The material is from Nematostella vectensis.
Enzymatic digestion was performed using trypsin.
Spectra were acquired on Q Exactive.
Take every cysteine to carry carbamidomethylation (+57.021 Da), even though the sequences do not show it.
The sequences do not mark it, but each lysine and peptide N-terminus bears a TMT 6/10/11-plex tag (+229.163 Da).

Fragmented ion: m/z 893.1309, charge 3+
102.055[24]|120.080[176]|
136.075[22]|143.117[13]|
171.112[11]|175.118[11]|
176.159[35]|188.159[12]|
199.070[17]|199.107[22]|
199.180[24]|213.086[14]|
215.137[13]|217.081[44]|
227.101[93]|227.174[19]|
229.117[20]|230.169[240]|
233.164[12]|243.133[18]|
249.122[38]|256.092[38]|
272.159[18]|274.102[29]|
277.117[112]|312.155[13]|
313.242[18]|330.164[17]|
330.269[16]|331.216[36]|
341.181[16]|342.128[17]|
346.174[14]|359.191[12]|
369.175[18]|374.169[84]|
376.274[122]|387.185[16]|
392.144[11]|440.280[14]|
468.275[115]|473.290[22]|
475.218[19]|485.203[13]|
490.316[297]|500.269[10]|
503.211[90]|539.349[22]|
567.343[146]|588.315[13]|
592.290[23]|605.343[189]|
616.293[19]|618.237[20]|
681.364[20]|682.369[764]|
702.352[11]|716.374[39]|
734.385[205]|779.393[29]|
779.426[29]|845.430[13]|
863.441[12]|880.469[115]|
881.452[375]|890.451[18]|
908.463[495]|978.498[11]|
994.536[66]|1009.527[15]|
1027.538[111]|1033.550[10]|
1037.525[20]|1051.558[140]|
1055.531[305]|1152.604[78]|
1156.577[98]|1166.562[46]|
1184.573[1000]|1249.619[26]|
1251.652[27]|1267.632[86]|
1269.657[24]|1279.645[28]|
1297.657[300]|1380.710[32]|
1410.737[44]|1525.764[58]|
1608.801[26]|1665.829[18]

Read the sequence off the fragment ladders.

The precursor, m/z 893.1309 with charge state 3+, has neutral mass 2676.371 Da.

The y ladder begins at 19.018 (water plus a proton) and is read from the C-terminus:
y1 376.274: +357.256 = K(+229.16)
y2 490.316: +114.042 = N
y3 605.343: +115.027 = D
y4 734.385: +129.042 = E
y5 881.452: +147.067 = F
y6 994.536: +113.084 = L/I
y7 1051.558: +57.022 = G
y8 1152.604: +101.046 = T
y9 1267.632: +115.028 = D
y10 1380.710: +113.078 = L/I
From the last y ion to the intact peptide (MH+): 1296.67 = an unread stretch

The b series is read from the N-terminus and starts from a proton (1.007):
b1 331.216: +330.209 = T with the terminal +229.16
b2 468.275: +137.059 = H
b3 567.343: +99.068 = V
b4 682.369: +115.026 = D
b5 779.426: +97.057 = P
b6 908.463: +129.037 = E
b7 1055.531: +147.068 = F
b8 1184.573: +129.042 = E
b9 1297.657: +113.084 = L/I
b10 1410.737: +113.080 = L/I
b11 1525.764: +115.027 = D

Answer: the peptide is THVDPEFELLDTGIFEDNK, with calculated mass 2676.369 Da. Telling L from I takes more than these masses.

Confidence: 0.99
Peak annotations: immonium E = 102.055 | immonium F = 120.080 | int. GI-CO = 143.117 | int. GI = 171.112 | int. DT-H2O = 199.070 | int. PE-CO = 199.107 | int. LL-CO = 199.180 | int. DP = 213.086 | int. EL-CO = 215.137 | int. DT = 217.081 | int. PE = 227.101 | int. LL = 227.174 | int. LD = 229.117 | intact tag = 230.169 | int. EL = 243.133 | int. EF-CO = 249.122 | int. DTG-H2O = 256.092 | int. TGI = 272.159 | int. DTG = 274.102 | int. EF = 277.117 | int. VDP = 312.155 | int. LDT = 330.164 | b1 = 331.216 | int. DPE = 342.128 | int. PEF = 374.169 | y1 = 376.274 | int. LDTG = 387.185 | int. FED = 392.144 | a2 = 440.280 | b2 = 468.275 | y2-NH3 = 473.290 | y2 = 490.316 | int. PEFE = 503.211 | a3 = 539.349 | b3 = 567.343 | y3-NH3 = 588.315 | y3 = 605.343 | int. PEFEL = 616.293 | b4 = 682.369 | y4-H2O = 716.374 | y4 = 734.385 | b5 = 779.426 | y5-H2O = 863.441 | a6 = 880.469 | y5 = 881.452 | b6-H2O = 890.451 | b6 = 908.463 | y6 = 994.536 | a7 = 1027.538 | y7-H2O = 1033.550 | b7-H2O = 1037.525 | y7 = 1051.558 | b7 = 1055.531 | y8 = 1152.604 | a8 = 1156.577 | b8-H2O = 1166.562 | b8 = 1184.573 | y9-H2O = 1249.619 | y9 = 1267.632 | a9 = 1269.657 | b9-H2O = 1279.645 | b9 = 1297.657 | y10 = 1380.710 | b10 = 1410.737 | b11 = 1525.764 | b12-H2O = 1608.801 | b13-H2O = 1665.829